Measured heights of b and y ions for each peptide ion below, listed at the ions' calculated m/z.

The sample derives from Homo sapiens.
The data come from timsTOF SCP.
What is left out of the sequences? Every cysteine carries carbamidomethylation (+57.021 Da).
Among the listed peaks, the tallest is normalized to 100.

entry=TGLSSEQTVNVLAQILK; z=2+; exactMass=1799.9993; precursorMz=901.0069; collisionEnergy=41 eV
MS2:
mz[359.19]=81 "b4"
mz[373.28]=67 "y3"
mz[446.22]=58 "b5"
mz[501.34]=56 "y4"
mz[572.38]=100 "y5"
mz[575.27]=37 "b6"
mz[685.46]=34 "y6"
mz[703.33]=31 "b7"
mz[804.37]=40 "b8"
mz[898.57]=48 "y8"
mz[1098.69]=22 "y10"
mz[1226.75]=55 "y11"

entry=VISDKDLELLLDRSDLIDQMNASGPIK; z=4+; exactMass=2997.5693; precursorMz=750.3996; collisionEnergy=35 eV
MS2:
mz[300.19]=25 "b3"
mz[357.25]=38 "y3"
mz[409.22]=55 "y8++"
mz[414.27]=98 "y4"
mz[473.24]=73 "y9++"
mz[501.30]=37 "y5"
mz[507.28]=77 "b9++"
mz[563.82]=92 "b10++"
mz[572.34]=100 "y6"
mz[658.34]=21 "b6"
mz[686.38]=42 "y7"
mz[771.42]=51 "b7"
mz[799.44]=51 "b14++"
mz[817.42]=40 "y8"
mz[856.96]=83 "b15++"
mz[900.47]=42 "b8"
mz[913.50]=71 "b16++"
mz[945.48]=49 "y9"
mz[970.04]=67 "b17++"
mz[993.52]=69 "y18++"
mz[1013.55]=51 "b9"
mz[1027.55]=48 "b18++"
mz[1060.51]=34 "y10"
mz[1091.58]=58 "b19++"

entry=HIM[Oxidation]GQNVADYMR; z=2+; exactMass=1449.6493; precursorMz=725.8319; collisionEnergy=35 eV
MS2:
mz[251.15]=100 "b2"
mz[398.19]=68 "b3"
mz[469.22]=98 "y3"
mz[584.25]=58 "y4"
mz[655.29]=66 "y5"
mz[796.38]=56 "b7"
mz[868.40]=93 "y7"
mz[982.44]=31 "b9"
mz[1053.48]=70 "y9"
mz[1200.51]=59 "y10"

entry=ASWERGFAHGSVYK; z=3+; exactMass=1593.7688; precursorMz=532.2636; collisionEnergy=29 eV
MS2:
mz[310.18]=74 "y2"
mz[345.68]=100 "y6++"
mz[496.28]=48 "y4"
mz[521.75]=63 "b9++"
mz[550.26]=78 "b10++"
mz[553.30]=55 "y5"
mz[593.77]=49 "b11++"
mz[625.82]=61 "y11++"
mz[630.30]=68 "b5"
mz[643.31]=77 "b12++"
mz[690.36]=21 "y6"
mz[718.86]=72 "y12++"
mz[724.84]=63 "b13++"
mz[761.39]=52 "y7"
mz[762.37]=90 "y13++"
mz[834.39]=27 "b7"
mz[905.43]=53 "b8"
mz[965.48]=36 "y9"

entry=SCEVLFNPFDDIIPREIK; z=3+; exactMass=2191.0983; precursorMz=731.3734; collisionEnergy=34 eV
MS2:
mz[248.07]=34 "b2"
mz[260.20]=73 "y2"
mz[377.11]=45 "b3"
mz[476.18]=28 "b4"
mz[589.27]=20 "b5"
mz[642.39]=33 "y5"
mz[671.87]=100 "y11++"
mz[755.48]=44 "y6"
mz[802.43]=59 "y13++"
mz[850.38]=12 "b7"
mz[858.97]=57 "y14++"
mz[868.56]=18 "y7"
mz[908.50]=47 "y15++"
mz[973.03]=40 "y16++"
mz[983.59]=33 "y8"
mz[1098.62]=36 "y9"
mz[1342.74]=13 "y11"
mz[1437.64]=5 "b12"

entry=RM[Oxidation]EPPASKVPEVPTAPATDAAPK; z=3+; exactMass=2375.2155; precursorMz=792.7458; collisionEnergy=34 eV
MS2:
mz[393.18]=82 "b7++"
mz[457.23]=77 "b8++"
mz[501.27]=100 "y5"
mz[506.77]=79 "b9++"
mz[555.29]=43 "b10++"
mz[619.81]=22 "b11++"
mz[669.35]=58 "b12++"
mz[682.86]=52 "y14++"
mz[698.33]=44 "b6"
mz[770.40]=32 "y8"
mz[785.36]=20 "b7"
mz[803.92]=71 "b15++"
mz[841.44]=30 "y9"
mz[1012.52]=45 "b9"
mz[1039.54]=39 "y11"
mz[1138.61]=35 "y12"

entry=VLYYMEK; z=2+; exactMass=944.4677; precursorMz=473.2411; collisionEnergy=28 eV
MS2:
mz[407.20]=88 "y3"
mz[539.29]=70 "b4"
mz[570.26]=100 "y4"
mz[733.32]=81 "y5"
mz[846.41]=70 "y6"

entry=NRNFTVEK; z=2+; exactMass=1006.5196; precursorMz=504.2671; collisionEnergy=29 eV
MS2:
mz[276.16]=32 "y2"
mz[375.22]=89 "y3"
mz[385.19]=77 "b3"
mz[476.27]=100 "y4"
mz[532.26]=41 "b4"
mz[633.31]=85 "b5"
mz[732.38]=64 "b6"
mz[861.42]=6 "b7"

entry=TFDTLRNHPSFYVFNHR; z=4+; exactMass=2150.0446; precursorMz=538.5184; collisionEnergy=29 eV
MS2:
mz[364.15]=45 "b3"
mz[418.21]=52 "y6++"
mz[426.22]=44 "y3"
mz[493.25]=51 "b8++"
mz[535.26]=75 "y8++"
mz[541.77]=55 "b9++"
mz[573.29]=100 "y4"
mz[583.79]=41 "y9++"
mz[585.29]=50 "b10++"
mz[658.82]=40 "b11++"
mz[672.36]=29 "y5"
mz[740.35]=50 "b12++"
mz[835.42]=49 "y6"

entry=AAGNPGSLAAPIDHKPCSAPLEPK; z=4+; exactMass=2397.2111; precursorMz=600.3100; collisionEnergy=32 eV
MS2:
mz[244.17]=98 "y2"
mz[373.21]=59 "y3"
mz[468.22]=48 "b6"
mz[486.29]=68 "y4"
mz[555.25]=34 "b7"
mz[583.34]=50 "y5"
mz[632.33]=60 "y11++"
mz[654.38]=49 "y6"
mz[739.37]=20 "b9"
mz[746.38]=84 "y13++"
mz[794.91]=47 "y14++"
mz[830.43]=43 "y15++"
mz[865.95]=100 "y16++"
mz[872.93]=57 "b18++"
mz[922.49]=80 "y17++"
mz[998.50]=36 "y9"
mz[1020.55]=39 "b12"